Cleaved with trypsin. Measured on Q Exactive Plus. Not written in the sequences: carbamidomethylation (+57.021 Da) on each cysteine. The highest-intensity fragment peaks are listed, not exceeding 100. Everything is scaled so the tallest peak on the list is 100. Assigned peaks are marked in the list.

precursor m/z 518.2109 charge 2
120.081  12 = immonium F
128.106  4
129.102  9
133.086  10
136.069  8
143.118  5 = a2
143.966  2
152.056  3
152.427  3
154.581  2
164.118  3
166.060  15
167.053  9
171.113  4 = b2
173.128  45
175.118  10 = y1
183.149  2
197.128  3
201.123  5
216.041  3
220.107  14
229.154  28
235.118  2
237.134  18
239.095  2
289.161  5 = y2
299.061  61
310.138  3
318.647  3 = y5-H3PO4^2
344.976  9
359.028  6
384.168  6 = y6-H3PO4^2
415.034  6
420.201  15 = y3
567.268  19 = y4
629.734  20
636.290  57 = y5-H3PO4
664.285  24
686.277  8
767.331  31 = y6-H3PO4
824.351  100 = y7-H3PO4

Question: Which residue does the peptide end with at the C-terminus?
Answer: Arginine, i.e. R.

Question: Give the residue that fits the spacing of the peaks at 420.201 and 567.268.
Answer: Delta = 147.067; match: phenylalanine (F) (residue mass 147.068).

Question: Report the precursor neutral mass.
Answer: (m/z − 1.00728) × 2 = 1034.407 Da.

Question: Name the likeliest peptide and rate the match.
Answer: LGMS[Phospho]FMNR, 0.99

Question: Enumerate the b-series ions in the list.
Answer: b2.